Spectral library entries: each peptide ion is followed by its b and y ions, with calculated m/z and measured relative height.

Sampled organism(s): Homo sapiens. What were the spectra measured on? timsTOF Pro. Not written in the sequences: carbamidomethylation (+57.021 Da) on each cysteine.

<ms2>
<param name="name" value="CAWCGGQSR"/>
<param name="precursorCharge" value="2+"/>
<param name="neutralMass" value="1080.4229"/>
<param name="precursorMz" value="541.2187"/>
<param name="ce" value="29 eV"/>
<mz_array>504.25 664.28 447.23 850.36 418.15 921.40</mz_array>
<intensity_array>100 56 49 46 46 24</intensity_array>
<assignment>"y5" "y6" "y4" "y7" "b3" "y8"</assignment>
</ms2>

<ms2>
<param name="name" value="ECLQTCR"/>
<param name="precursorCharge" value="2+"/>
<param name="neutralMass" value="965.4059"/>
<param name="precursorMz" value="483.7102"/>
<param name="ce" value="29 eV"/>
<mz_array>677.34 335.15 564.26 436.20 290.08 632.27 837.37</mz_array>
<intensity_array>100 53 52 46 18 13 11</intensity_array>
<assignment>"y5" "y2" "y4" "y3" "b2" "b5" "y6"</assignment>
</ms2>

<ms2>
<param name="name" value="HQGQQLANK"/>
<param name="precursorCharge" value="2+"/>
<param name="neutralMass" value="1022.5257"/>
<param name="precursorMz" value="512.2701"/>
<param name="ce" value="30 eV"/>
<mz_array>886.47 573.34 451.20 701.39 763.38</mz_array>
<intensity_array>100 39 33 30 26</intensity_array>
<assignment>"y8" "y5" "b4" "y6" "b7"</assignment>
</ms2>

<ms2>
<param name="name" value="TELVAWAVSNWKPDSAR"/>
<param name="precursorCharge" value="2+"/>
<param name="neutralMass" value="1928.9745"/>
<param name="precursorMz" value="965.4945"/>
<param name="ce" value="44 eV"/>
<mz_array>859.44 545.27 1159.59 443.25 333.19 344.18 957.50 771.40 1060.52 1071.55 1230.62 700.37 1487.74 973.48 514.29 870.47 1416.70</mz_array>
<intensity_array>100 84 68 65 61 61 57 49 47 42 41 39 39 37 32 29 25</intensity_array>
<assignment>"y7" "y5" "y10" "b4" "y3" "b3" "b9" "b7" "y9" "b10" "y11" "b6" "y13" "y8" "b5" "b8" "y12"</assignment>
</ms2>

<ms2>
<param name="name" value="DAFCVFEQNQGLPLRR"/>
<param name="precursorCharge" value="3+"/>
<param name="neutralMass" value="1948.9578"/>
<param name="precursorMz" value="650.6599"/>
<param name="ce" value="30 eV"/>
<mz_array>808.92 882.45 593.24 728.90 679.37 494.17</mz_array>
<intensity_array>100 99 94 79 67 47</intensity_array>
<assignment>"y13++" "y14++" "b5" "y12++" "y11++" "b4"</assignment>
</ms2>

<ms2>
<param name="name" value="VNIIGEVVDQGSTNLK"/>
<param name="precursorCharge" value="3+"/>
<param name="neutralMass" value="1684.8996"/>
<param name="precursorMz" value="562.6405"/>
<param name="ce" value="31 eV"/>
<mz_array>374.24 475.29 497.31 214.12 939.51 260.20 747.40 961.49 562.32 725.42 862.43 481.25 626.35 327.20 595.31 619.34 1246.63 1060.56</mz_array>
<intensity_array>100 87 70 70 63 58 58 57 56 51 51 49 49 49 49 46 17 6</intensity_array>
<assignment>"y3" "y4" "b5" "b2" "b9" "y2" "y7" "y9" "y5" "b7" "y8" "y9++" "b6" "b3" "y11++" "y6" "y12" "y10"</assignment>
</ms2>

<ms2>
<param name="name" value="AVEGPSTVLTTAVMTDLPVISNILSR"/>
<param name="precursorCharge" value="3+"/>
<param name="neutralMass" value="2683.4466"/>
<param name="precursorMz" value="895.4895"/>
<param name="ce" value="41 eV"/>
<mz_array>998.60 499.80 1111.68 689.39 741.38 854.46 901.55 642.31 955.51 1357.70 602.36 802.48 1327.76 1226.66 1127.59 1628.90</mz_array>
<intensity_array>100 92 79 77 70 70 67 53 52 52 48 48 42 39 36 7</intensity_array>
<assignment>"y9" "y9++" "y10" "y6" "b8" "b9" "y8" "b7" "b10" "b14" "y5" "y7" "y12" "b13" "b12" "y15"</assignment>
</ms2>

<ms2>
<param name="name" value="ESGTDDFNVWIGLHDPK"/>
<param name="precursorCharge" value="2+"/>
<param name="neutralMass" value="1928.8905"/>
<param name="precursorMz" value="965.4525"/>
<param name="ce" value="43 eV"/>
<mz_array>666.36 359.19 965.52 609.34 752.27 1264.55 244.17 779.44 496.25 965.38 1178.63 866.32 1325.70</mz_array>
<intensity_array>100 70 60 57 49 47 39 37 36 34 27 10 9</intensity_array>
<assignment>"y6" "y3" "y8" "y5" "b7" "b11" "y2" "y7" "y4" "b9" "y10" "b8" "y11"</assignment>
</ms2>

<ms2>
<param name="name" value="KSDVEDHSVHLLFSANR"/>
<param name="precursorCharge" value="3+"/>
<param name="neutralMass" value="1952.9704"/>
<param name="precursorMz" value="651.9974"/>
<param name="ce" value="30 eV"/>
<mz_array>707.38 1134.52 479.27 567.76 447.23 869.93 594.30 754.38 890.44 624.30 820.47 674.30 997.46 449.70 680.85 913.45 640.85 811.36 1143.63 528.80 957.53 898.39</mz_array>
<intensity_array>100 70 66 58 55 49 48 46 44 43 41 38 38 37 36 35 33 32 31 29 16 8</intensity_array>
<assignment>"y6" "b10" "y8++" "b10++" "y4" "y15++" "y5" "b13++" "b16++" "b11++" "y7" "b6" "b9" "b8++" "b12++" "y16++" "y11++" "b7" "y10" "y9++" "y8" "b8"</assignment>
</ms2>

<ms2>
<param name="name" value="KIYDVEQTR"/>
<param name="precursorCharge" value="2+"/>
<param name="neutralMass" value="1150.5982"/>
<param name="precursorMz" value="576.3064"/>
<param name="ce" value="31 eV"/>
<mz_array>910.43 632.34 1023.51 520.28 533.27 405.25 404.23 748.39 747.36</mz_array>
<intensity_array>100 39 37 29 28 27 25 24 20</intensity_array>
<assignment>"y7" "y5" "y8" "b4" "y4" "b3" "y3" "b6" "y6"</assignment>
</ms2>

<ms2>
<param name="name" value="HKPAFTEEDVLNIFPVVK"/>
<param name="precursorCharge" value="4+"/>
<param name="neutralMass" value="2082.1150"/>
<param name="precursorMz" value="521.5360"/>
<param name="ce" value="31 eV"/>
<mz_array>528.24 634.32 345.25 442.30 266.16 682.37 816.50 589.37 1055.48 929.58</mz_array>
<intensity_array>100 63 59 53 52 47 40 34 28 5</intensity_array>
<assignment>"b9++" "b11++" "y3" "y4" "b2" "b6" "y7" "y5" "b9" "y8"</assignment>
</ms2>